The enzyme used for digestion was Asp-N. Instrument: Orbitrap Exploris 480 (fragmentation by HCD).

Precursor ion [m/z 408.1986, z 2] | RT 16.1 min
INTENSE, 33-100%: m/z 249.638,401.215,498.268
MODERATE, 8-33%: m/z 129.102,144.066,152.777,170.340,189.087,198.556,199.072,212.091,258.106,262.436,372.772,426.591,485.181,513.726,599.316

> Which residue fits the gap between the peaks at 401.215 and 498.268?
Difference 97.053, in line with proline (P) (residue mass 97.053).

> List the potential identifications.
DTTPPRE
Confidence in the match: almost certain

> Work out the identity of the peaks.
y3 (401.22), y4 (498.27), y4^2+ (249.64), y5 (599.32), b2-18 (199.07), a2 (189.09)

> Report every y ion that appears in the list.
y3, y4 and y5.

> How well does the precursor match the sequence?
Error +0.7 ppm vs. calculated m/z 408.1983.

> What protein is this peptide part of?
Kinesin-like protein KIF20B isoform X1 (LOC113499871, A0A7E5W7P1), residues 617 to 623.